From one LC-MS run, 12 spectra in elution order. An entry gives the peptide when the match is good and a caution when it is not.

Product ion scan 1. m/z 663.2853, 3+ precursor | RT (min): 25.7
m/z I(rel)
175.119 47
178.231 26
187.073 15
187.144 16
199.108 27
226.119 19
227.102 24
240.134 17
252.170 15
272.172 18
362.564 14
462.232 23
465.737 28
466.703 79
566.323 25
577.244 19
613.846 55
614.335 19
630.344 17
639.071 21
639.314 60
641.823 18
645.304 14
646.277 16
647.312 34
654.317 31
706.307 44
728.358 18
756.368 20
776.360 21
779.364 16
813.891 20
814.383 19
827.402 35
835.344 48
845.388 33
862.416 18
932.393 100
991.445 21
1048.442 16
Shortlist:
* LKASSC[Carbamidomethyl]ES[Phospho]IPEEDSEAR (confidence 95%)
Chemical formula: C76H127N22O36PS
Error: +5.0 ppm
Share of listed intensity explained: 40%
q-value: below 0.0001
Protein: A-kinase anchor protein SPHKAP (Sphkap, Q6NSW3)
Taxon: Mus musculus
Order not fixed by the main ion series: L1-C6, S8-I9, E12-D13, S14-A16
Annotated peaks:
175.119 y1+
462.232 y4+
466.703 y8++
577.244 b10++
647.312 b6+
706.307 y6+
776.360 b7+
835.344 y7+
845.388 b8-H3PO4+
932.393 y8+

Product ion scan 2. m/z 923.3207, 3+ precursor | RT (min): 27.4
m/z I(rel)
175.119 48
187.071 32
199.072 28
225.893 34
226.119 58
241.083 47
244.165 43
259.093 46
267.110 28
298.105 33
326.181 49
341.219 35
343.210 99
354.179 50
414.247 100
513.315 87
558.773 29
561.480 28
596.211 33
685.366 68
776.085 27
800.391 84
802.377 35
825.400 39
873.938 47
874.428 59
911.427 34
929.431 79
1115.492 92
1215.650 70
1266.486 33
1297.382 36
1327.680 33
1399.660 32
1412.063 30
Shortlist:
* EHYS[Phospho]DS[Phospho]EEEEEEGEEDGDVAPAR (confidence 55%)
* EHY[Phospho]SDS[Phospho]EEEEEEGEEDGDVAPAR (confidence 20%)
* EHY[Phospho]S[Phospho]DSEEEEEEGEEDGDVAPAR (confidence 20%)
Protein: Inner nuclear membrane protein Man1 (Lemd3, Q9WU40)
Taxon: Mus musculus
Annotated peaks (first sequence):
175.119 y1+
187.071 internal EG
241.083 internal EE-H2O
259.093 internal EE
267.110 b2+
326.181 y3-NH3+
343.210 y3+
414.247 y4+
513.315 y5+
685.366 y7+
800.391 y8+
911.427 y9-H2O+
929.431 y9+
1115.492 y11+
1297.382 b10-H3PO4+

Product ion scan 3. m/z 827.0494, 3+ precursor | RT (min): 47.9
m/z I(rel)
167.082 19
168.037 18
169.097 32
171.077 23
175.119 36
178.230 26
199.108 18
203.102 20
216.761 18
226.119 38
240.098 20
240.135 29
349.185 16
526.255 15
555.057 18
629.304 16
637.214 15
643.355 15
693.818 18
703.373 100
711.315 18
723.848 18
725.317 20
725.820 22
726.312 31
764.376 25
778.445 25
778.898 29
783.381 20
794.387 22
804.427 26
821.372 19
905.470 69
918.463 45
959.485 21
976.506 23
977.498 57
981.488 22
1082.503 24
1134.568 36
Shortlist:
* AESTS[Phospho]SISSTNSLSAATTPTVGSSR (confidence 20%)
* AES[Phospho]TSSISSTNSLSAATTPTVGSSR (confidence 20%)
* AESTSS[Phospho]ISSTNSLSAATTPTVGSSR (confidence 15%)
* AESTSSIS[Phospho]STNSLSAATTPTVGSSR (confidence 10%)
* none of these (confidence 35%)
Annotated peaks (first sequence):
175.119 y1+
349.185 y3+
703.373 y7+
794.387 prec-H3PO4+++
804.427 y8+
821.372 prec-NH3+++
905.470 y9+
959.485 y10-NH3+
976.506 y10+
1134.568 y12+

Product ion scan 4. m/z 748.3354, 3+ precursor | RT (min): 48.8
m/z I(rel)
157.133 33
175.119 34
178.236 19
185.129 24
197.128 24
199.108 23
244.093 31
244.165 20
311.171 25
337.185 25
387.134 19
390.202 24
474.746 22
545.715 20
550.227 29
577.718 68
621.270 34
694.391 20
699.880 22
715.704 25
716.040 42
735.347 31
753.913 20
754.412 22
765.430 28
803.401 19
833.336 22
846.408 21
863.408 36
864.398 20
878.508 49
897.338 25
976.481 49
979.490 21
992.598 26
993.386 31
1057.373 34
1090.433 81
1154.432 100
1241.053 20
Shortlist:
* ALGS[Phospho]PTKQLLPC[Carbamidomethyl]EM[Oxidation]AC[Carbamidomethyl]NEK (confidence 95%)
Chemical formula: C89H152N25O34PS3
Error: +0.5 ppm
Share of listed intensity explained: 60%
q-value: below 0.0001
Protein: N-acetylneuraminate-9-phosphate synthase (Nans, Q99J77)
Taxon: Mus musculus
Order not fixed by the main ion series: A1-L2, G3-K7, E13-M14, N17-K19
Annotated peaks:
157.133 a2+
185.129 b2+
199.108 internal PT
244.093 internal NE
311.171 b4-H3PO4+
387.134 internal PC[Carbamidomethyl]E
390.202 y3+
550.227 y4+
577.718 y9++
621.270 y5+
735.347 b7+
765.430 b8-H3PO4+
863.408 b8+
878.508 b9-H3PO4+
897.338 y7+
976.481 b9+
1057.373 y8+
1090.433 y9-CH4SO+
1154.432 y9+

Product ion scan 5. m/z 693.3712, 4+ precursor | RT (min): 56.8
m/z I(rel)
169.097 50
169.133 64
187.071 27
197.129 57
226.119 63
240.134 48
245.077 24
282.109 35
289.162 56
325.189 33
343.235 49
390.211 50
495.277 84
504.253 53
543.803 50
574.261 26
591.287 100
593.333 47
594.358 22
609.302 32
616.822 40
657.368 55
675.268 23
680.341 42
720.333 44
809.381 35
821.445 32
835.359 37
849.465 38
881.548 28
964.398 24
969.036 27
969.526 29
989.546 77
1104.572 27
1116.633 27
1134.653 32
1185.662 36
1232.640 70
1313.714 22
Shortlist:
* KLLEHAEPAPVQPQPSS[Phospho]PQTVLPVK (confidence 75%)
* KLLEHAEPAPVQPQPS[Phospho]SPQTVLPVK (confidence 10%)
Protein: Ubiquitin-protein ligase E3B (Ube3b, Q9ES34)
Taxon: Mus musculus
Annotated peaks (first sequence):
169.097 internal PA
169.133 b3-H2O++
197.129 internal PV
226.119 internal QP
325.189 internal PVQ
343.235 y3+
495.277 b9++
543.803 b10++
593.333 b11++
616.822 y11++
657.368 b12++
821.445 b7+
881.548 y8+
989.546 b9+
1134.653 y11-H3PO4+
1185.662 b11+
1232.640 y11+
1313.714 b12+

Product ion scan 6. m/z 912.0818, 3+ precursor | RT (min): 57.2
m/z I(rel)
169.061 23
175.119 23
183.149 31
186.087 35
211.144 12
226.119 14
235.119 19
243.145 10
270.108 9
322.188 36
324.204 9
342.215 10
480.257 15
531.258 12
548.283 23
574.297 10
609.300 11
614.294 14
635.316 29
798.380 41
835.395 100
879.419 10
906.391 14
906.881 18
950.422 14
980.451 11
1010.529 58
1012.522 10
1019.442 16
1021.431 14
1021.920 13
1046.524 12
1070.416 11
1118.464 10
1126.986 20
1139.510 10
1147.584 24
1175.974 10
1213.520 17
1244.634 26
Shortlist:
* KNVTESSSFS[Phospho]GGDNPHVLYSPEFR (confidence 35%)
* KNVTES[Phospho]SSFSGGDNPHVLYSPEFR (confidence 20%)
* KNVTESS[Phospho]SFSGGDNPHVLYSPEFR (confidence 15%)
* KNVTESSS[Phospho]FSGGDNPHVLYSPEFR (confidence 15%)
* none of these (confidence 15%)
Protein: Myelin-associated glycoprotein (Mag, P20917)
Taxon: Mus musculus
Annotated peaks (first sequence):
175.119 y1+
226.119 y3++
235.119 internal PH
243.145 b2+
322.188 y2+
324.204 b3-H2O+
342.215 b3+
531.258 y4-NH3+
548.283 y4+
574.297 y9++
635.316 y5+
798.380 y6+
879.419 prec-H3PO4+++
906.391 prec-NH3+++
1010.529 y8+
1147.584 y9+
1244.634 y10+

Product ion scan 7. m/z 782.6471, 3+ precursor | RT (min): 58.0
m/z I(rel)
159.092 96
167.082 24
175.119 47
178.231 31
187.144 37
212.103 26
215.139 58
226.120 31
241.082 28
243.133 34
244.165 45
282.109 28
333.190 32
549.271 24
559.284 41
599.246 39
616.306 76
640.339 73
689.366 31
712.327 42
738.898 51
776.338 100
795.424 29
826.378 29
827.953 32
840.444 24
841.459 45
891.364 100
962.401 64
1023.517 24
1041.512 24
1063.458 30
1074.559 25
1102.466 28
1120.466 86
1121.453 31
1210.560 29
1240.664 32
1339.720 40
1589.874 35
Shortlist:
* LESEEDS[Phospho]IGWGTADC[Carbamidomethyl]GPEASR (confidence 55%)
* LES[Phospho]EEDSIGWGTADC[Carbamidomethyl]GPEASR (confidence 40%)
Annotated peaks (first sequence):
159.092 immonium W
175.119 y1+
215.139 a2+
243.133 b2+
333.190 y3+
559.284 y5+
616.306 y6+
776.338 y7+
891.364 y8+
962.401 y9+
1063.458 y10+
1102.466 y11-H2O+
1120.466 y11+

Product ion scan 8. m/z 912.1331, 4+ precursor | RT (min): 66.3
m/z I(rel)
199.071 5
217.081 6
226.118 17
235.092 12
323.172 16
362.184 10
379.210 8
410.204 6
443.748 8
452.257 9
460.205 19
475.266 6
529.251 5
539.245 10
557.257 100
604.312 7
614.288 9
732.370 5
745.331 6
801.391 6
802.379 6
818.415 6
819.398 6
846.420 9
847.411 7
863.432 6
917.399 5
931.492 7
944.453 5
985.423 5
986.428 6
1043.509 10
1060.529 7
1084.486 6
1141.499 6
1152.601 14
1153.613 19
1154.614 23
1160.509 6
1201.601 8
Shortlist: unidentified

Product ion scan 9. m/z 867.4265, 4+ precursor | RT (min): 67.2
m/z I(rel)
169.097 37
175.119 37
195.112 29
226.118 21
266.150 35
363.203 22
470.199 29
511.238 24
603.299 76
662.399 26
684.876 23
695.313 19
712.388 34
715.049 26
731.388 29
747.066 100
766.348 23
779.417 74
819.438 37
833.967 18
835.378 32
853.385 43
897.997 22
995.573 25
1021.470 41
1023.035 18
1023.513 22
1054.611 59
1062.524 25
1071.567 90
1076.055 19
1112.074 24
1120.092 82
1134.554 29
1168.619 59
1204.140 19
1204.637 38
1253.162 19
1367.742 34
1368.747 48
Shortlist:
* HSGTSPQASPALLTEEGS[Phospho]PTAPTDPILKPEETK (confidence 60%)
* HSGTSPQASPALLT[Phospho]EEGSPTAPTDPILKPEETK (confidence 15%)
* HSGTSPQASPALLTEEGSPT[Phospho]APTDPILKPEETK (confidence 15%)
Protein: Serine/threonine-protein kinase LMTK2 (Lmtk2, Q3TYD6)
Taxon: Mus musculus
Annotated peaks (first sequence):
470.199 b5+
511.238 b11++
603.299 y5+
695.313 b7+
731.388 y6+
766.348 b8+
853.385 b9+
1021.470 b11+
1054.611 y9+
1062.524 y30+++
1134.554 b12+
1367.742 y12+
1368.747 y12+ isotope

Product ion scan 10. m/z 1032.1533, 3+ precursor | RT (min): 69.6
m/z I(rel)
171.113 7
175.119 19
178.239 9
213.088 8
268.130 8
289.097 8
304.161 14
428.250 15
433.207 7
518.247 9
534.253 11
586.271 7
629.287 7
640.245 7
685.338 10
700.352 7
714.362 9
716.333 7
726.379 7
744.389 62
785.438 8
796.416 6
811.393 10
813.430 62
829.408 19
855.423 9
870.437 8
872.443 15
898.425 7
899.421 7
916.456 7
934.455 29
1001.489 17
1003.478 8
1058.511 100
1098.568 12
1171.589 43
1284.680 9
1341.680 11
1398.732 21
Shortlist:
* KPSLC[Carbamidomethyl]QVPSTS[Phospho]STDGAGGLLGEQPLTEER (confidence 35%)
* KPSLC[Carbamidomethyl]QVPSTSS[Phospho]TDGAGGLLGEQPLTEER (confidence 35%)
* KPSLC[Carbamidomethyl]QVPSTSST[Phospho]DGAGGLLGEQPLTEER (confidence 20%)
* KPSLC[Carbamidomethyl]QVPS[Phospho]TSSTDGAGGLLGEQPLTEER (confidence 5%)
Protein: Rho GTPase-activating protein 39 (Arhgap39, P59281)
Taxon: Mus musculus
Annotated peaks (first sequence):
171.113 internal GL
175.119 y1+
289.097 internal C[Carbamidomethyl]Q
304.161 y2+
433.207 y3+
534.253 y4+
685.338 internal PSLC[Carbamidomethyl]QV
714.362 b6+
726.379 y6-H2O+
744.389 y6+
785.438 a7+
813.430 b7+
855.423 y7-NH3+
872.443 y7+
1001.489 y8+
1058.511 y9+
1098.568 b10+
1171.589 y10+
1284.680 y11+
1398.732 y13+

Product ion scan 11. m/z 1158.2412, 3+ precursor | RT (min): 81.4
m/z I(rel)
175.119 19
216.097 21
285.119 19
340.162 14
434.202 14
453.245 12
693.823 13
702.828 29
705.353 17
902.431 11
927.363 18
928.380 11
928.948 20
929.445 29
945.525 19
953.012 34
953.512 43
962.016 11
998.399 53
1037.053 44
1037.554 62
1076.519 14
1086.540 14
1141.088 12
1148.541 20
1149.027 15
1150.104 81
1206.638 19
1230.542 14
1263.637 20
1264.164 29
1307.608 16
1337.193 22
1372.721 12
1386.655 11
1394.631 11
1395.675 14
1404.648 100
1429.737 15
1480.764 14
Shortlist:
* SQSLTNAFNLPEPAPPRPSLS[Phospho]QDEVKAETIR (confidence 45%)
* SQSLTNAFNLPEPAPPRPS[Phospho]LSQDEVKAETIR (confidence 35%)
* SQSLTNAFNLPEPAPPRPSLSQDEVKAET[Phospho]IR (confidence 5%)
Protein: Synapsin-1 (Syn1, O88935)
Taxon: Mus musculus
Annotated peaks (first sequence):
175.119 y1+
216.097 b2+
285.119 b3-H2O+
434.202 internal TNAF
945.525 y8+
953.012 y17-H3PO4++
953.512 y17-H3PO4++ isotope
1037.053 y19-H3PO4++
1037.554 y19-H3PO4++ isotope
1076.519 b10+
1086.540 y29+++
1150.104 y21-H3PO4++
1206.638 y22-H3PO4++
1337.193 y24-H3PO4++
1372.721 y25-H3PO4++
1429.737 y26-H3PO4++

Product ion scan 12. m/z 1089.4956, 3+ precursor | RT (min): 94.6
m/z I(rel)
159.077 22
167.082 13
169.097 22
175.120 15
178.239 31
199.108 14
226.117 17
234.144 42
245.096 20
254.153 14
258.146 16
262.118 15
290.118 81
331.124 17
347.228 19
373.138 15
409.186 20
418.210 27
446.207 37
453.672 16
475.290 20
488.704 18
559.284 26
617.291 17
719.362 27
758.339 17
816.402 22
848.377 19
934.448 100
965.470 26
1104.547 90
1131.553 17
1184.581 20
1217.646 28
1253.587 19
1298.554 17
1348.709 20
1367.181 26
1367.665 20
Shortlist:
* TGMFPS[Phospho]NFIKELSGESDELGISQDEQLSK (confidence 35%)
* TGMFPSNFIKELS[Phospho]GESDELGISQDEQLSK (confidence 30%)
* TGMFPSNFIKELSGES[Phospho]DELGISQDEQLSK (confidence 25%)
Protein: SH3 domain-containing kinase-binding protein 1 (Sh3kbp1, Q8R550)
Taxon: Mus musculus
Annotated peaks (first sequence):
159.077 b2+
234.144 y2+
258.146 internal KE
262.118 a3+
290.118 b3+
331.124 internal SQD
347.228 y3+
373.138 internal QDE
475.290 y4+
719.362 y6+
758.339 b13-NH3++
934.448 y8+
1104.547 y10+
1217.646 y11+

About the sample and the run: Source organism: Mus musculus. Recorded for this sample: strain: C57; material: sensorimotor cortex homogenate; treatment: alpha-synuclein preformed fibrils; time: 3 months post-injection; extract: phosphopeptide enrichment (PolyMAC). Cleaved with trypsin. MS instrument: Orbitrap Fusion Lumos | fragmentation: HCD.